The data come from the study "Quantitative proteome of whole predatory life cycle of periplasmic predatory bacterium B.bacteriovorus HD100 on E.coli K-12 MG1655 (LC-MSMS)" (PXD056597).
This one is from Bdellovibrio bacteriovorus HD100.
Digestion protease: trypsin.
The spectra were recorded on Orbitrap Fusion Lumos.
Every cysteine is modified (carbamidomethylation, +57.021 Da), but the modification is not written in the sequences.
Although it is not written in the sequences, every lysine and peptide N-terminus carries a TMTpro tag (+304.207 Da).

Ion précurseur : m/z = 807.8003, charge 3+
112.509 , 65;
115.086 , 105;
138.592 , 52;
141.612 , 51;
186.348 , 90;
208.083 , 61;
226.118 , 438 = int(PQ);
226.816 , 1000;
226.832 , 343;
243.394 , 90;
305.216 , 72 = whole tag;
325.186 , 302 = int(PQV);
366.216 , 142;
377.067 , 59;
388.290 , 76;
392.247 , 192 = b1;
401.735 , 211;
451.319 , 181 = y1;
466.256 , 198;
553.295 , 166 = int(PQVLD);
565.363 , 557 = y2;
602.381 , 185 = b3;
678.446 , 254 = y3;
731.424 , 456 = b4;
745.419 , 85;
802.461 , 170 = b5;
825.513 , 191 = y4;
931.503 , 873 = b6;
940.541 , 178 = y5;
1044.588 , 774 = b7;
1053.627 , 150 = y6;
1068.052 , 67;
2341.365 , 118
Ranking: {"SPLEAELPQVLDFLNK": 0.99}
Monoisotopic mass: 2420.3812 Da
Explained intensity: 65%
Bonds covered: 12 of 15
Observed mass: 2420.379 Da